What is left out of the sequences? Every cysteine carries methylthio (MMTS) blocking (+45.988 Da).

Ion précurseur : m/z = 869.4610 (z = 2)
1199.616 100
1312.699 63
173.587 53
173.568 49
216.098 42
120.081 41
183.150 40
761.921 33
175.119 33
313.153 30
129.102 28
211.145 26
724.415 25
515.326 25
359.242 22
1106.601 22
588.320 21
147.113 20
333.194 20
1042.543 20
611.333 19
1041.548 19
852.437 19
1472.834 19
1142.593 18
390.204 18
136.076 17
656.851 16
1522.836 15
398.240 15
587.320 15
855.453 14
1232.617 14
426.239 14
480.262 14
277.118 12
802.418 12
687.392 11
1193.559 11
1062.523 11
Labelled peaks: y10 at 1199.62, y11 at 1312.70, b2 at 216.10, int(PI-28) at 183.15, y13^2 at 761.92, y1 at 175.12, b3 at 313.15, int(PI) at 211.15, y6 at 724.42, y3 at 359.24, y8 M+1 at 1042.54, y5 at 611.33, y8 at 1041.55, y9 at 1142.59, y11^2 at 656.85, y13 at 1522.84, y7 at 855.45, b4 at 426.24
Putative peptide: TNPILGTWMLHDAIR (moderate, 75%)

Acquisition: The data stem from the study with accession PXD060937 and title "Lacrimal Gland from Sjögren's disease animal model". The sample was obtained from Mus musculus. Lacrimal glands lysed in 8 M urea buffer, sonicated; 200 µg protein digested with trypsin/Lys-C on S-Trap; nanoLC (C18, 120 min gradient) on Orbitrap Fusion, DDA top-20 HCD, label-free quantitation. Recorded for this sample: material: lacrimal gland; strain: NOR/LtJ (NOD-derived); health: Sjögren's disease model (dry eye); time: 38 weeks of age; extract: urea lysate, S-Trap tryptic digest. The proteins were cleaved with trypsin. Which instrument and fragmentation? Orbitrap Fusion ETD and HCD.